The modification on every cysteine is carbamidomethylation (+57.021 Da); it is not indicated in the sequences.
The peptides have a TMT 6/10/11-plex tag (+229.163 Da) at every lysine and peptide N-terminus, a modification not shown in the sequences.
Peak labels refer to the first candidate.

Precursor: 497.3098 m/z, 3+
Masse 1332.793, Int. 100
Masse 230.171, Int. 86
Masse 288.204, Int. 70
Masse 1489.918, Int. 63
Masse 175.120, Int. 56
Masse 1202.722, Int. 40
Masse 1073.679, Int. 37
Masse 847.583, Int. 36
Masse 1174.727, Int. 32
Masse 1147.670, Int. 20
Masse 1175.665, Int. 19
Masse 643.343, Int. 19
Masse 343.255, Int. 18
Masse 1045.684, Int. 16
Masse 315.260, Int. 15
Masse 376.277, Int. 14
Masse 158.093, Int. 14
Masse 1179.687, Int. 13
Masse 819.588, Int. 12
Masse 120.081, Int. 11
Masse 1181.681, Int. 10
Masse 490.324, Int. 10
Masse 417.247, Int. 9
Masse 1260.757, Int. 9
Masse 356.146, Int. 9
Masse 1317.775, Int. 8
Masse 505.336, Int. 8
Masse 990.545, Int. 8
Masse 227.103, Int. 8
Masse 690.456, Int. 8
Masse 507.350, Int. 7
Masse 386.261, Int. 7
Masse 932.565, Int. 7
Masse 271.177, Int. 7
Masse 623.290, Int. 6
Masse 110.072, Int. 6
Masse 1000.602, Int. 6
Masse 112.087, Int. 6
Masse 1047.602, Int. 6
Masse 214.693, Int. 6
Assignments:
y1: 175.120
y2: 288.204
y3: 417.247
y5: 643.343
y6: 1000.602
y7: 1147.670
b1: 343.255
b2: 490.324
b3: 847.583
b5: 1073.679
b6: 1202.722
y1-NH3: 158.093
y2-NH3: 271.177
a1: 315.260
a3: 819.588
a5: 1045.684
a6: 1174.727
parent: 1489.918
internal-PE: 227.103
internal-PEE: 356.146
internal-FK: 505.336
immonium R-NH3: 112.087
immonium F: 120.081
whole tag: 230.171
Best candidate: IFKPEELR, 0.99
Modifications: only the fixed ones
Formula: C64[13C]8H118N14[15N]2O17
Calculated mass: 1488.9070 Da
Mass error: +0.4 ppm
Share of listed intensity explained: 72%
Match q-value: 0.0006
Observed mass: 1488.908 Da

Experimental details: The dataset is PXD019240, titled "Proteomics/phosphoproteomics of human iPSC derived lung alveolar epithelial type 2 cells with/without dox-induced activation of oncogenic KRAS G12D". Organism of origin: Homo sapiens. Experimental condition: strain: iPSC line with NKX2-1 GFP and SFTPC tdTomato reporters; material: iPSC-derived alveolar epithelial type 2 cells; genotype: doxycycline-inducible KRAS G12D in AAVS1; extract: whole proteome; tmt mix: doxycycline vs vehicle. Proteins were digested with trypsin. Which instrument? Q Exactive HF-X. Peaks come from MaxQuant's processed lists, in which most multiply charged fragments are given as 1+.